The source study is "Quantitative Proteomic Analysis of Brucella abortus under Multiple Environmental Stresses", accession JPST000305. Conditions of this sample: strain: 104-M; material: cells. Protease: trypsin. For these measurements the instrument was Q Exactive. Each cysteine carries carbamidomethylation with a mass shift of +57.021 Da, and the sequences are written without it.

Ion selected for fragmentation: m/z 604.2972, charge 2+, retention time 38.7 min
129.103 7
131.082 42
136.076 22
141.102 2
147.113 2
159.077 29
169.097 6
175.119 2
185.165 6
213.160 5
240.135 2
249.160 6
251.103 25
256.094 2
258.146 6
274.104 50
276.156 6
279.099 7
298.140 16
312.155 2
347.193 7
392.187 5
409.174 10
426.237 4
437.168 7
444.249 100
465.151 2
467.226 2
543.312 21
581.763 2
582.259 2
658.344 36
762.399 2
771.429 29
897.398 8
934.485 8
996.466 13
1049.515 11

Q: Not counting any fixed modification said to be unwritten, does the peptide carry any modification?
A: None to report.

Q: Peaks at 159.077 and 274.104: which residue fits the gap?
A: Gap of 115.027 observed, consistent with residue mass 115.027 for aspartate (D).

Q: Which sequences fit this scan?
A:
1) SADYIDVPAEK (0.99)

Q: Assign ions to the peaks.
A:
444.249	y4
274.104	b3
131.082	a2
658.344	y6
771.429	y7
159.077	b2
251.103	int(DY-CO)
136.076	imm Y
543.312	y5
298.140	int(PAE)
1049.515	y9
409.174	a4
934.485	y8
279.099	int(DY)
347.193	y3
129.103	y1-H2O
437.168	b4
258.146	y2-H2O
276.156	y2
169.097	int(PA)
426.237	y4-H2O
141.102	int(PA-CO)
147.113	y1
256.094	b3-H2O
312.155	int(DVP)

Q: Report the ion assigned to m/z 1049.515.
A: m/z 1049.515 is assigned as y9, that is, the last 9 residues (DYIDVPAEK), charge 1+.

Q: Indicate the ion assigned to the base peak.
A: The ion at m/z 444.249 is y4, corresponding to the last 4 residues (PAEK), charge 1+.

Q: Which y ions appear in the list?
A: y1, y2, y3, y4, y5, y6, y7, y8 and y9.